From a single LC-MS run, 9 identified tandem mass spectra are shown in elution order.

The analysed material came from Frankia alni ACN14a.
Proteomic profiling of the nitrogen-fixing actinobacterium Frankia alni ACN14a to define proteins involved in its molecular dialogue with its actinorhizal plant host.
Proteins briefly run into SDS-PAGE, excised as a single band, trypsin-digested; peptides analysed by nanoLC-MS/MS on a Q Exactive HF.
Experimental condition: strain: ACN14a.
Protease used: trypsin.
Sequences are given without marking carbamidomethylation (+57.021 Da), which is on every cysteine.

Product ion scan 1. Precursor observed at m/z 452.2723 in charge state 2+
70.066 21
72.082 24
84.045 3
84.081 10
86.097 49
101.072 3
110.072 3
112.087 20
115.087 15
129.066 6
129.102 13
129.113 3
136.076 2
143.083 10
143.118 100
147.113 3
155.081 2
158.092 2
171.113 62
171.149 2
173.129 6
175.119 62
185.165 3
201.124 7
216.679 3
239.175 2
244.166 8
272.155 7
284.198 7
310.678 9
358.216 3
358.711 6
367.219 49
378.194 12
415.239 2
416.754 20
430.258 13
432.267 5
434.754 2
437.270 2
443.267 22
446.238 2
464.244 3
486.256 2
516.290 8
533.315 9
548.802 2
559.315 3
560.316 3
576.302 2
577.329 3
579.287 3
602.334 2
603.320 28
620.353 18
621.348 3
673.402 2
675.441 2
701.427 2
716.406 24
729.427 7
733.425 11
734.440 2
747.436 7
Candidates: {"AVLSTTRR": "99%"}
Calculated mass: 902.5298 Da
Error: +0.3 ppm
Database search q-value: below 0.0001
Taxon: Frankia alni
Order taken from the database: T6-R7
Peaks accounted for: imm V = 72.082, imm L/I = 86.097, imm R-NH3 = 112.087, imm R = 129.113, a2 = 143.118, y1-NH3 = 158.092, b2 = 171.113, internal LS-CO = 173.129, y1 = 175.119, internal LS = 201.124, b3 = 284.198, y5++ = 310.678, y6-H2O++ = 358.216, y6-NH3++ = 358.711, y6++ = 367.219, y3-NH3 = 415.239, y7++ = 416.754, y3 = 432.267, p-H2O++ = 443.267, internal STTR = 446.238, y4-NH3 = 516.290, y4 = 533.315, y5-H2O = 602.334, y5-NH3 = 603.320, y5 = 620.353, a7 = 701.427, y6-NH3 = 716.406, b7 = 729.427, y6 = 733.425

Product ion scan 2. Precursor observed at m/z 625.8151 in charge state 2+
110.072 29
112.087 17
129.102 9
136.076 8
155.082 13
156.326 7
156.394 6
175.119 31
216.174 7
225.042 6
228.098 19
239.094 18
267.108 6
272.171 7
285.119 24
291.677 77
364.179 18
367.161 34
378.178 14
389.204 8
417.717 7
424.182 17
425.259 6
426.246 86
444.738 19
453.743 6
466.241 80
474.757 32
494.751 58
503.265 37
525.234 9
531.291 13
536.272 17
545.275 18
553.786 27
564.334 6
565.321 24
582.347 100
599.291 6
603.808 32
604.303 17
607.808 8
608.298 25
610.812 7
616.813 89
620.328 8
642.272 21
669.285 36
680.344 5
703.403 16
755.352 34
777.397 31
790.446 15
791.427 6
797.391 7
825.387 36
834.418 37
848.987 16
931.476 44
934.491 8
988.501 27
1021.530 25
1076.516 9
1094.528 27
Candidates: {"GSTGPGPDRPGPR": "99%"}
Calculated mass: 1249.6163 Da
Error: -0.6 ppm
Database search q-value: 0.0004
Taxon: Frankia alni
Order taken from the database: G1-S2, P5-D8, P10-G11
Peaks accounted for: imm R-NH3 = 112.087, internal GP = 155.082, y1 = 175.119, b3-H2O = 228.098, y2 = 272.171, b4-H2O = 285.119, internal PGPD = 367.161, y7-NH3++ = 389.204, y8-NH3++ = 417.717, y4 = 426.246, y9-NH3++ = 466.241, y9++ = 474.757, y10-NH3++ = 494.751, y10++ = 503.265, y11-NH3++ = 545.275, y11++ = 553.786, y5-NH3 = 565.321, y5 = 582.347, p-H2O++ = 616.813, b8 = 669.285, y6-NH3 = 680.344, y7-NH3 = 777.397, a9 = 797.391, b9 = 825.387, y8-NH3 = 834.418, y9-NH3 = 931.476, y10-NH3 = 988.501, b12 = 1076.516
Likely also present: TM(ox)GHAGAIVSGSSGTAQAKK (3+, m/z 625.65): b7 = 642.272, b8 = 755.352, y8 = 790.446, y10 = 934.491, y11 = 1021.530

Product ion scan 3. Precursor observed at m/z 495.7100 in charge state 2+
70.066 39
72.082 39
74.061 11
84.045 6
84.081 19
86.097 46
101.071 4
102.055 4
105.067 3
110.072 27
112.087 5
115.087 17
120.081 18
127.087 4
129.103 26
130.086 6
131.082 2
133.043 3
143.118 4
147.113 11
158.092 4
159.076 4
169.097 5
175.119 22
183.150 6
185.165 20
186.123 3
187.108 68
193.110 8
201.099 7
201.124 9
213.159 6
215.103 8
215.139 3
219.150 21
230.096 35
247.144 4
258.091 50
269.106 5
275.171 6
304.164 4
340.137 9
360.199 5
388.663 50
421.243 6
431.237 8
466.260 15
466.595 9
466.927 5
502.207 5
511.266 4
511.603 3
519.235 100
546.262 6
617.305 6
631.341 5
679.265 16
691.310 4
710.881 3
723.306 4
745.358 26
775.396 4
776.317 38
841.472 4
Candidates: {"DVPCPSCR": "98%"}
Calculated mass: 989.4059 Da
Error: -0.4 ppm
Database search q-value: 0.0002
Taxon: Frankia alni
Order taken from the database: D1-V2, P5-C7
Peaks accounted for: imm P = 70.066, imm V = 72.082, imm R-NH3 = 112.087, imm C(cam) = 133.043, y1-NH3 = 158.092, y1 = 175.119, a2 = 187.108, b2 = 215.103, internal PC-CO = 230.096, internal PC = 258.091, y5++ = 340.137, y6++ = 388.663, y4-NH3 = 502.207, y4 = 519.235, y5 = 679.265, y6 = 776.317
Likely also present: FVGAAGEANR (2+, m/z 496.25): b2 = 247.144, b3 = 304.164, y3 = 360.199, y5 = 546.262, y6 = 617.305, y8 = 745.358

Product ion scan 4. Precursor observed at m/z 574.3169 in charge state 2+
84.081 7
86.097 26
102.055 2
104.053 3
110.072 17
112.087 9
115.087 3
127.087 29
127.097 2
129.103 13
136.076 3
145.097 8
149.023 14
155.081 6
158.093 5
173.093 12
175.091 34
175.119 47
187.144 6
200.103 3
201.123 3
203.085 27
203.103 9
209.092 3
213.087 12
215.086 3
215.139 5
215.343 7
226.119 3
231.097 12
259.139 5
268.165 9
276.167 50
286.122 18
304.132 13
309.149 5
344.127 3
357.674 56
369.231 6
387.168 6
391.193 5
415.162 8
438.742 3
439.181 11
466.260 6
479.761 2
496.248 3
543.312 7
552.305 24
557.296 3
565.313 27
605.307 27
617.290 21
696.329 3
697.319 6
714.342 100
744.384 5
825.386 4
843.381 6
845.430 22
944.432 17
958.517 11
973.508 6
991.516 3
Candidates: {"ATITRPTMTR": "90%"}
Calculated mass: 1146.6179 Da
Error: +1.1 ppm
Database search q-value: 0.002
Taxon: Frankia alni
Order taken from the database: A1-T2, I3-R5, P6-M8
Peaks accounted for: imm L/I = 86.097, imm M = 104.053, imm R-NH3 = 112.087, a2 = 145.097, b2-H2O = 155.081, y1-NH3 = 158.093, b2 = 173.093, y1 = 175.119, y2-NH3 = 259.139, b3-H2O = 268.165, y2 = 276.167, y8-NH3++ = 479.761, p-H2O++ = 565.313, y5 = 605.307, y6-NH3 = 744.384, y7-NH3 = 845.430, y8-NH3 = 958.517, b9 = 973.508
Likely also present: AMTEPPEDTR (2+, m/z 573.76): b2 = 203.085, b3 = 304.132, y3 = 391.193, y5 = 617.290, y6 = 714.342, y7 = 843.381, y8 = 944.432

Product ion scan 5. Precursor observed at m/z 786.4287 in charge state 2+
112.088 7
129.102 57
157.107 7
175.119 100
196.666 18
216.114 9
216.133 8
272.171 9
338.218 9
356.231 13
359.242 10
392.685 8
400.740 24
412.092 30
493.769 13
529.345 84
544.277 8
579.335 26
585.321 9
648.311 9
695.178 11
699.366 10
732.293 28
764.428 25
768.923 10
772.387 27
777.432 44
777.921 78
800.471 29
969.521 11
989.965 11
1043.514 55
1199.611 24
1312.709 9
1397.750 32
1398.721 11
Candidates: {"GGKLTEADRDAVLAR": "90%"}
Calculated mass: 1570.8427 Da
Error: +0.1 ppm
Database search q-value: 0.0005
Taxon: Frankia alni
Order taken from the database: G1-L4, T5-E6, A7-D8, R9-D10, A11-V12, L13-A14
Peaks accounted for: imm R-NH3 = 112.088, y1-H2O = 157.107, y1 = 175.119, b4-H2O = 338.218, b4 = 356.231, y3 = 359.242, y7++ = 400.740, y9++ = 493.769, y5 = 529.345, b14++ = 699.366, b8 = 772.387, p-H2O++ = 777.432, p-NH3++ = 777.921, y7 = 800.471, y9-NH3 = 969.521, b10 = 1043.514, y11-NH3 = 1199.611, y12-NH3 = 1312.709, b14 = 1397.750

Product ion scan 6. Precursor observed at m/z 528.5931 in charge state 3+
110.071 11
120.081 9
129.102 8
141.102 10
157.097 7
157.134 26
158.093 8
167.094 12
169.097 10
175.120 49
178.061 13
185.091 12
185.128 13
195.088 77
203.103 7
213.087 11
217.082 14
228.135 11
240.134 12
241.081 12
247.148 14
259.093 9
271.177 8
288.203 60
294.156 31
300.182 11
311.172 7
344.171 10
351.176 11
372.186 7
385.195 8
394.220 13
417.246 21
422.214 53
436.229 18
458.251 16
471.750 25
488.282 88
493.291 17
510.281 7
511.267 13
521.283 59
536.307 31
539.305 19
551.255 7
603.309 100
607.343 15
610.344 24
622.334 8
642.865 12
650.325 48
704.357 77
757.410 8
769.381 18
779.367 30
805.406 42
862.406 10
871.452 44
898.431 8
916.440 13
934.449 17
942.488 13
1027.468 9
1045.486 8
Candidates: {"GHVGAVEETTDAELR": "99%"}
Calculated mass: 1582.7587 Da
Error: -0.8 ppm
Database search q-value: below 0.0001
Taxon: Frankia alni
Order taken from the database: G1-H2
Peaks accounted for: imm H = 110.071, internal VG-CO = 129.102, internal VG = 157.097, y1-NH3 = 158.093, a2 = 167.094, y1 = 175.120, internal TT-H2O = 185.091, b2 = 195.088, internal TT = 203.103, internal TD = 217.082, internal VGA = 228.135, internal EE-H2O = 241.081, internal EE = 259.093, y2-NH3 = 271.177, y2 = 288.203, b3 = 294.156, y6-NH3++ = 344.171, b4 = 351.176, a5 = 394.220, y3 = 417.246, b5 = 422.214, y4 = 488.282, a6 = 493.291, b6 = 521.283, y5 = 603.309, a7 = 622.334, b7 = 650.325, y6 = 704.357, b8 = 779.367, y7 = 805.406, b9-H2O = 862.406, y8-H2O = 916.440, y8 = 934.449, y9-H2O = 1045.486

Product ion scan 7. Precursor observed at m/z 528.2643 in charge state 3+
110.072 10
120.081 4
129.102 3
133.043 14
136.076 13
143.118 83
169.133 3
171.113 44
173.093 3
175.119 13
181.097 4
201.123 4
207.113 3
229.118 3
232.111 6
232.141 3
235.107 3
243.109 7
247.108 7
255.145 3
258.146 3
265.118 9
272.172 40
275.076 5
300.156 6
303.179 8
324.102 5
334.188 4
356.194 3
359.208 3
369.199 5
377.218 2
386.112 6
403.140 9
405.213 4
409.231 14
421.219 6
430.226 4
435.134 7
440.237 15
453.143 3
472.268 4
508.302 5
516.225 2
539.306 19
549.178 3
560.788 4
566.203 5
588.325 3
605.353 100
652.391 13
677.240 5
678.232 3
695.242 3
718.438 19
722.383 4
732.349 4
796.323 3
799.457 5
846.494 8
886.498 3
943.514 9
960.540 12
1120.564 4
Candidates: {"AVEYCNQLPVHPR": "99%"}
Calculated mass: 1581.7722 Da
Error: -0.7 ppm
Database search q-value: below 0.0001
Taxon: Frankia alni
Order taken from the database: A1-V2
Peaks accounted for: imm H = 110.072, imm C(cam) = 133.043, imm Y = 136.076, a2 = 143.118, b2 = 171.113, y1 = 175.119, internal VE-CO = 201.123, internal VE = 229.118, internal NQ = 243.109, y2-NH3 = 255.145, y2 = 272.172, b3 = 300.156, y5++ = 303.179, internal YC = 324.102, internal PVH = 334.188, internal NQL = 356.194, internal CNQ = 403.140, y3 = 409.231, internal EYC-H2O = 435.134, internal EYC = 453.143, y4 = 508.302, internal CNQL = 516.225, y9++ = 560.788, internal YCNQ = 566.203, y5-NH3 = 588.325, y5 = 605.353, y6 = 718.438, y7 = 846.494, y8-NH3 = 943.514, y8 = 960.540, y9 = 1120.564
Likely also present: LGSFLVAHGR (2+, m/z 528.80): y2 = 232.141, b3 = 258.146, y3 = 369.199, b4 = 405.213, y4 = 440.237, y5 = 539.306, y6 = 652.391, y7 = 799.457

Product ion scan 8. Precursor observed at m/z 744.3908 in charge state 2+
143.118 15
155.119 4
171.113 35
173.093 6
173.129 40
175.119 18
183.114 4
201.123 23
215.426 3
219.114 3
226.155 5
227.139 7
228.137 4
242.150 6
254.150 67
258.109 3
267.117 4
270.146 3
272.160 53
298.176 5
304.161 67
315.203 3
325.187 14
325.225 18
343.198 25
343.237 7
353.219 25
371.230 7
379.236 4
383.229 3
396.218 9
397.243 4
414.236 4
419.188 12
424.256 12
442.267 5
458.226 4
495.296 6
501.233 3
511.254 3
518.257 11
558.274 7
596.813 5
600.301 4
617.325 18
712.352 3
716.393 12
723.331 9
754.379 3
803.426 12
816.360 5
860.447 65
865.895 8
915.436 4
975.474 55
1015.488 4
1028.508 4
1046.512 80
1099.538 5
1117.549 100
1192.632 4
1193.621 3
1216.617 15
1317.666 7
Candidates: {"VATVAADGSVVVDER": "99%"}
Calculated mass: 1486.7627 Da
Error: +2.9 ppm
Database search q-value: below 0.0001
Taxon: Frankia alni
Order taken from the database: V1-A2
Peaks accounted for: a2 = 143.118, b2 = 171.113, internal AT = 173.093, internal TV-CO = 173.129, y1 = 175.119, internal TV-H2O = 183.114, internal TV = 201.123, internal VAA = 242.150, b3-H2O = 254.150, internal AAD = 258.109, b3 = 272.160, y2 = 304.161, internal ATVA = 343.198, a4 = 343.237, b4-H2O = 353.219, b4 = 371.230, y3 = 419.188, b5-H2O = 424.256, b5 = 442.267, b6-H2O = 495.296, y4-NH3 = 501.233, y4 = 518.257, y5-NH3 = 600.301, y5 = 617.325, y6 = 716.393, b9-H2O = 754.379, y7 = 803.426, y8 = 860.447, y9 = 975.474, y10-H2O = 1028.508, y10 = 1046.512, y11-H2O = 1099.538, y11 = 1117.549, y12 = 1216.617, y13 = 1317.666

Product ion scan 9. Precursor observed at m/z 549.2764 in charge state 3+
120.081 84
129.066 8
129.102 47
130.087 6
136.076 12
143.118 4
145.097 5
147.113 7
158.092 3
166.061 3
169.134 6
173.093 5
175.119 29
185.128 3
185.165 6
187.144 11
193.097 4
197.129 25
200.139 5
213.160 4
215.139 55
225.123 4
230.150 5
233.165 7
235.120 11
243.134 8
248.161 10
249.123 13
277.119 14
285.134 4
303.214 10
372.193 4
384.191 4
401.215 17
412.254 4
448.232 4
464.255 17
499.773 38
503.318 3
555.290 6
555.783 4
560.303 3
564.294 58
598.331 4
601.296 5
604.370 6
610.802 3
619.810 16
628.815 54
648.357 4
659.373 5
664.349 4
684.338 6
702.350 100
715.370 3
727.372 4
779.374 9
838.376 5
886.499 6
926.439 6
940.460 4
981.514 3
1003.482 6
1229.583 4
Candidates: {"EIFEEAGLRAEPER": "99%"}
Calculated mass: 1644.8107 Da
Error: -2.1 ppm
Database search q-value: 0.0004
Taxon: Frankia alni
Order taken from the database: E1-I2, G7-R9, A10-E11, P12-E13
Peaks accounted for: imm F = 120.081, internal AG = 129.066, y1-NH3 = 158.092, y1 = 175.119, a2 = 215.139, b2-H2O = 225.123, b2 = 243.134, internal FE-CO = 249.123, internal FE = 277.119, b3-H2O = 372.193, y3-NH3 = 384.191, y3 = 401.215, y8++ = 464.255, y9++ = 499.773, y10-H2O++ = 555.290, y10-NH3++ = 555.783, y10++ = 564.294, y5 = 601.296, y11-H2O++ = 619.810, y11++ = 628.815, y12++ = 702.350, y9-NH3 = 981.514